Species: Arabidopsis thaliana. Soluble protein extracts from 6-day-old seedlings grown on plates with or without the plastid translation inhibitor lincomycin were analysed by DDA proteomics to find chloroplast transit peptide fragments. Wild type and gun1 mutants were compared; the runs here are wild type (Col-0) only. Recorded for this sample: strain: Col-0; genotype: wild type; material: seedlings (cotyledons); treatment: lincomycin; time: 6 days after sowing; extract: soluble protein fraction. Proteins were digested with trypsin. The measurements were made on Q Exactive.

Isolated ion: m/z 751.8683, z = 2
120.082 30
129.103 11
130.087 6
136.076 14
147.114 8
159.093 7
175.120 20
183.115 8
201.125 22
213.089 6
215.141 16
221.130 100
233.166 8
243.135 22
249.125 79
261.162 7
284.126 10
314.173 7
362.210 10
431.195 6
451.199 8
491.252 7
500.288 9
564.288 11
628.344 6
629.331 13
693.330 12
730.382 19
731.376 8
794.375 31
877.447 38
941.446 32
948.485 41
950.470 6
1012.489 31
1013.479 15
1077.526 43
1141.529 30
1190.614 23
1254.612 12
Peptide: TFIEAFTEIM(ox)ER
Confidence: high
Error: +6.5 ppm; Explained intensity: 83%; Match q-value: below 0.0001; Observed mass: 1501.722 Da
Peak labels:
mz,ion
221.130,a2
249.125,b2
1077.526,y9-64
948.485,y8-64
877.447,y7-64
941.446,y7
1012.489,y8
794.375,y6
1141.529,y9
120.082,imm F
1190.614,y10-64
243.135,int. IE
175.120,y1
730.382,y6-64
215.141,int. IE-28
629.331,y5-64
693.330,y5
1254.612,y10
564.288,y4
362.210,b3
500.288,y4-64
233.166,int. FI-28
451.199,y3
261.162,int. FI
314.173,int. IEA
491.252,b4